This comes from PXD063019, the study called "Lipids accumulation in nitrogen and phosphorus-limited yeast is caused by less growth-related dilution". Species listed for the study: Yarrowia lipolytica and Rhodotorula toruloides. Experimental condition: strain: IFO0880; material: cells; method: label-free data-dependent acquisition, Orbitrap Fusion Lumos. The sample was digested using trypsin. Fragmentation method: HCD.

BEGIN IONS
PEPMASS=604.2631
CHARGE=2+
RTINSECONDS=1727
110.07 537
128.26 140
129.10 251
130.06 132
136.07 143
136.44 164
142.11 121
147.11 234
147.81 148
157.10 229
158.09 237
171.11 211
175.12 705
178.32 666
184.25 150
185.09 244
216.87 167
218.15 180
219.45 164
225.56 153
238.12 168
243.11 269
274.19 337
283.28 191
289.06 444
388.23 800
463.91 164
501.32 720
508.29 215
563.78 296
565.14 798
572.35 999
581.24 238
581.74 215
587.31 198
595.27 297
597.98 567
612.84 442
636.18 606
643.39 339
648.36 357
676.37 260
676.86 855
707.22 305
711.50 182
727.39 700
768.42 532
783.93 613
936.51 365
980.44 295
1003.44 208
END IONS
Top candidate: HC[+47.9847]M[+15.9949]EAALNVR
Assignment confidence: probable, 90%
Mass error: -0.4 ppm; Share of listed intensity explained: 38%; Backbone bonds with an ion: 7 of 9; Observed mass: 1206.512 Da
Peak labels:
Imm-H: 110.07
y1-NH3: 158.09
y1: 175.12
y2: 274.19
b2: 289.06
y3: 388.23
y4: 501.32
b4: 565.14
y5: 572.35
b5: 636.18
y6: 643.39
b6: 707.22